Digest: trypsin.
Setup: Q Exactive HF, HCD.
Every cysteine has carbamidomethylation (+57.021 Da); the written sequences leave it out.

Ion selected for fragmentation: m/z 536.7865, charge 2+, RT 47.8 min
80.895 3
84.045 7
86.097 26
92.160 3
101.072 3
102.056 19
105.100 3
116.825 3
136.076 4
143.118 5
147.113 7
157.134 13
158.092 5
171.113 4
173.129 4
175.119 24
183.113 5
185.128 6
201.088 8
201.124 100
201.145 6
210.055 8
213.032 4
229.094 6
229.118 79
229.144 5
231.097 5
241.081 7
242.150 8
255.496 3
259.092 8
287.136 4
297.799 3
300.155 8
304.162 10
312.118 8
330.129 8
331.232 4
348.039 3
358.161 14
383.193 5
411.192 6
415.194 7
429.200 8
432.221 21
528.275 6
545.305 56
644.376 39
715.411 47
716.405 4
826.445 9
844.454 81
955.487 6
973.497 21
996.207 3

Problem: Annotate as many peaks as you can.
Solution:
ion	m/z
y1	175.119
y2	304.162
y3	432.221
y4	545.305
y5	644.376
y6	715.411
y7	844.454
y8	973.497
b2	229.118
b3	358.161
b4	429.200
y1-17	158.092
y2-17	287.136
y3-17	415.194
y7-18	826.445
y8-18	955.487
b4-18	411.192
a2	201.124
int AV-28	143.118
int AV	171.113
int EA	201.088
int EE-28	231.097
int EE-18	241.081
int LQ	242.150
int EE	259.092
int EAV	300.155
int EEA-18	312.118
int EEA	330.129
imm(E-18)	84.045
imm(L/I)	86.097
imm(Q)	101.072
imm(E)	102.056

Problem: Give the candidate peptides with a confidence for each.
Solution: VEEAVLQER (0.99)

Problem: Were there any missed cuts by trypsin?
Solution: Count: 0.

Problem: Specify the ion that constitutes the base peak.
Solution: The ion a2 gives the peak at m/z 201.124; it corresponds to the first 2 residues (VE), charge 1+, minus CO.

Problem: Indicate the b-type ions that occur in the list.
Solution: b2, b3 and b4.

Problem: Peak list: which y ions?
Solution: y1, y2, y3, y4, y5, y6, y7 and y8.